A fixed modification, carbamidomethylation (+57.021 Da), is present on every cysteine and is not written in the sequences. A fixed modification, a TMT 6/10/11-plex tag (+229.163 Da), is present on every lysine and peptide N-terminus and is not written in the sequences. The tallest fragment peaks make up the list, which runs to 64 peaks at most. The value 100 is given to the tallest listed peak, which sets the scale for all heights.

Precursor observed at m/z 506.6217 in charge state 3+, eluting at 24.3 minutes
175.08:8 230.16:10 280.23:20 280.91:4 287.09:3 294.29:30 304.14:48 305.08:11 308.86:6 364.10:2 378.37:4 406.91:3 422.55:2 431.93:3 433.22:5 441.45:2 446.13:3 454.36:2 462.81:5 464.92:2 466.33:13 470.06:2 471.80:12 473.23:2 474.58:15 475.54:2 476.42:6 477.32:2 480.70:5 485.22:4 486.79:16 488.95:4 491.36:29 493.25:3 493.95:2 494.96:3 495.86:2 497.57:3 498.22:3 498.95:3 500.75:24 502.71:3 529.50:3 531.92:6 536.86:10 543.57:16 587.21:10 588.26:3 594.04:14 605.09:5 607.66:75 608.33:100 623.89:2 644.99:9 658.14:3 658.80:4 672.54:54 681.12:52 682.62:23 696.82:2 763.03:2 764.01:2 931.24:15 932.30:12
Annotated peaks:
175.08,y1
304.14,y2
433.22,y3
931.24,y8
466.33,y8^2
587.21,b1
294.29,b1^2
378.37,b3^2
406.91,b4^2
486.79,b5^2
543.57,b6^2
608.33,b7^2
672.54,b8^2
287.09,y2-17
500.75,p-18^3
588.26,b1 iso1
932.30,y8 iso1
Top candidate: KPAGCLEER
Reliability: firm, 99%
Theoretical neutral mass: 1516.8437 Da; Mass error: -0.3 ppm; Intensity explained: 48%; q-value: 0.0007; Taxon: Mus musculus; Residues the ladder does not order: P2-A3

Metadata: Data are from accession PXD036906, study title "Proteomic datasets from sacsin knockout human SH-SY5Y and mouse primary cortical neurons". The origin of the sample is Mus musculus. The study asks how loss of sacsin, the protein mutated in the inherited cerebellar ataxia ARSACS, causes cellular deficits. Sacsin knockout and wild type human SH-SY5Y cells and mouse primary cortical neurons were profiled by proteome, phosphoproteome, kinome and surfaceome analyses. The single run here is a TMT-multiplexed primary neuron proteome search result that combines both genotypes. The protease here was trypsin. Fragmentation used: CID. Expect fragment mass errors of up to 0.5 m/z.